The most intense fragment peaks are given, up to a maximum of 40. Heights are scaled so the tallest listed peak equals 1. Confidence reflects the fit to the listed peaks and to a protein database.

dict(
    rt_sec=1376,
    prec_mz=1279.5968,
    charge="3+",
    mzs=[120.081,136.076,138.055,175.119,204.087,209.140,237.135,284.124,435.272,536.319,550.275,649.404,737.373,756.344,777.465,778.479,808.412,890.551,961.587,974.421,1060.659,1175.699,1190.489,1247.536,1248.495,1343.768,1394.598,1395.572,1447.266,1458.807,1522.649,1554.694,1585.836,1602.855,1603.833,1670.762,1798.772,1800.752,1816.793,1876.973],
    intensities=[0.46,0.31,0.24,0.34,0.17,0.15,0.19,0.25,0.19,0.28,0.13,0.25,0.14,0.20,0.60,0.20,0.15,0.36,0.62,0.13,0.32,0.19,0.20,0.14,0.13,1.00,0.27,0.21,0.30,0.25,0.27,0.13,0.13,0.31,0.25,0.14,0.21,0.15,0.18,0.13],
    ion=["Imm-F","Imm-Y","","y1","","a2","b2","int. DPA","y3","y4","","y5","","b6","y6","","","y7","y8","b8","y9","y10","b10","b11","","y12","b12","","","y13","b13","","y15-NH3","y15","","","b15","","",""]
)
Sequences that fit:
1. HVWFGESMTDGFQFEYGSEGSDPADVAIQLTFLR [confident, 99%]
Mods: none; Monoisotopic mass: 3835.7464 Da; Precursor error: +5.8 ppm; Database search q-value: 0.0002; Residues whose order the peaks leave open: H1-V2, W3-E6, S7-M8, T9-D10, F14-E15, Y16-E19, G20-S21, P23-A24, F32-L33

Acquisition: Sample conditions: strain: H9c2. The protease here was trypsin. Fragment ions were generated by HCD.